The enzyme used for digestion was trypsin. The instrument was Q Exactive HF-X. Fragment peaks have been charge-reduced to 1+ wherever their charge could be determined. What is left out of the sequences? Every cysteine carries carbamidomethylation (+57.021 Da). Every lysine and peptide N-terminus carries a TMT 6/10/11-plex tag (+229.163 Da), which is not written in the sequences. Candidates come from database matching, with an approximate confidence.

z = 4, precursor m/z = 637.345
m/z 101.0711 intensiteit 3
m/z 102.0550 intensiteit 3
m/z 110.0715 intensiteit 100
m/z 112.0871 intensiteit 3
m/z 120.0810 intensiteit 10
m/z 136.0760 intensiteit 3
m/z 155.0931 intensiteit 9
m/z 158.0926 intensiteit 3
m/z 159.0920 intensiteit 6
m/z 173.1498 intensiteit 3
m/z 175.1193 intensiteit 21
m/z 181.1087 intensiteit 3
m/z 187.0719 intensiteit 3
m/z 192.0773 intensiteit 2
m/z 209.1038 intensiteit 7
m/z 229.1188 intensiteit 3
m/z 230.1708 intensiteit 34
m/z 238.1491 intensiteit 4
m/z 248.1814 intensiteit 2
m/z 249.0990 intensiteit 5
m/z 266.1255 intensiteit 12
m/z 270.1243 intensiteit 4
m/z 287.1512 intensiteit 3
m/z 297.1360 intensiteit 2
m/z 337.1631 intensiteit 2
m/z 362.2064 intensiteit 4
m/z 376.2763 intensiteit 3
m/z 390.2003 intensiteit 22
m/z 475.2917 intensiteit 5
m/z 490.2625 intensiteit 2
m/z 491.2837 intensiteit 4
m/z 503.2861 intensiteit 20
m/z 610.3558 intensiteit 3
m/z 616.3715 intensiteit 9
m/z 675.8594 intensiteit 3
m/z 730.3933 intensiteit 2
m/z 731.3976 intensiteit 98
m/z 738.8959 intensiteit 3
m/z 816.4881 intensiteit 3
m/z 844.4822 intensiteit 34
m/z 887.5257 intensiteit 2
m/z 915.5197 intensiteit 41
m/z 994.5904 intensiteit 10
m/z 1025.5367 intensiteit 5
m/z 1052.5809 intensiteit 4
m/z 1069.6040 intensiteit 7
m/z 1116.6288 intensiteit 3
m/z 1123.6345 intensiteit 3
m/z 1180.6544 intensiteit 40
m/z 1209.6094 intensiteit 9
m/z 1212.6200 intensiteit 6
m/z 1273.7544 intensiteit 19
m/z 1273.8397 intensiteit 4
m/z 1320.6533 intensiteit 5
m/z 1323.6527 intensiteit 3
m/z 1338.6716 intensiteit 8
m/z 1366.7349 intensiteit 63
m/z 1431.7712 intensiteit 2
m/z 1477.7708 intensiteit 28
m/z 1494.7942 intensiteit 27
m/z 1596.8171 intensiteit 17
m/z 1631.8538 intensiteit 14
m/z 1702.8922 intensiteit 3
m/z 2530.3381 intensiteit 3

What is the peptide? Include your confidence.
CILDLAHQWGEFKVSER
Conf.: 99%
Competing matches: none close

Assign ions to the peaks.
110.0715	imm. H
731.3976	b4+
915.5197	b6+
230.1708	intact tag
844.4822	b5+
1477.7708	y10-NH3+
1494.7942	y10+
390.2003	b1+
175.1193	y1+
503.2861	b2+
1631.8538	y11+
266.1255	int HQ
120.0810	imm. F
994.5904	y6+
616.3715	b3+
209.1038	int AH
159.0920	imm. W
475.2917	a2+
362.2064	a1+
1052.5809	b7+
158.0926	y1-NH3+
816.4881	a5+
1123.6345	y7+
1702.8922	y12+
187.0719	int GE
181.1087	int AH-CO
112.0871	imm. R-NH3
738.8959	y10-H2O++
229.1188	int LD
102.0550	imm. E
101.0711	imm. Q
490.2625	y4+
887.5257	a6+
337.1631	int AHQ

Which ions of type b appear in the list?
b1, b2, b3, b4, b5, b6 and b7.